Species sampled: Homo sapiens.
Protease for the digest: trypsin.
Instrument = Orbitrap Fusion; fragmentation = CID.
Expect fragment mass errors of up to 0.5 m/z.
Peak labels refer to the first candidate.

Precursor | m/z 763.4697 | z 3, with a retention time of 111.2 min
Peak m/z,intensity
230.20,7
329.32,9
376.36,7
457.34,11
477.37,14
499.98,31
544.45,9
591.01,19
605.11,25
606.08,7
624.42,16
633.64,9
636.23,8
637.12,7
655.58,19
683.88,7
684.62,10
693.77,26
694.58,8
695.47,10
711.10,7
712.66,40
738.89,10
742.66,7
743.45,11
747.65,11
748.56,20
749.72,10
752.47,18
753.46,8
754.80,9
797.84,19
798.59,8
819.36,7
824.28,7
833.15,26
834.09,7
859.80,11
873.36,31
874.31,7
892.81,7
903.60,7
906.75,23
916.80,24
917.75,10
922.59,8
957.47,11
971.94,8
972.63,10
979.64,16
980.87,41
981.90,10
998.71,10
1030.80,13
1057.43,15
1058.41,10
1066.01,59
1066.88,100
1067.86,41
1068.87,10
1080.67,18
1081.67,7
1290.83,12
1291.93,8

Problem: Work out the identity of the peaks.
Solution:
- 376.36: y1 +K[+229.1629]
- 477.37: y2 +T
- 624.42: y3 +F
- 695.47: y4 +A
- 752.47: y5 +G
- 922.59: y7 +GL
- 979.64: y8 +G
- 1080.67: y9 +T
- 1290.83: y11 +PI
- 873.36: y13 2+ +PK[+229.1629]
- 916.80: y14 2+ +S
- 980.87: y15 2+ +Q
- 329.32: b1 +[+229.1629]-V
- 457.34: b2 +Q
- 544.45: b3 +S
- 998.71: b5 +PK[+229.1629]
- 499.98: b5 2+
- 605.11: b7 2+ +PI
- 655.58: b8 2+ +T
- 683.88: b9 2+ +G
- 712.66: b10 2+ +G
- 797.84: b12 2+ +LG
- 833.15: b13 2+ +A
- 906.75: b14 2+ +F
- 957.47: b15 2+ +T
- 753.46: y5 isotope
- 1081.67: y9 isotope
- 1291.93: y11 isotope

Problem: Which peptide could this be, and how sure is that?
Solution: [+229.1629]-VQSPK[+229.1629]PITGGLGAFTK[+229.1629]
Estimated confidence: almost certain
Other contenders: none

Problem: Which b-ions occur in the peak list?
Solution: b1, b2, b3, b5, b7, b8, b9, b10, b12, b13, b14 and b15.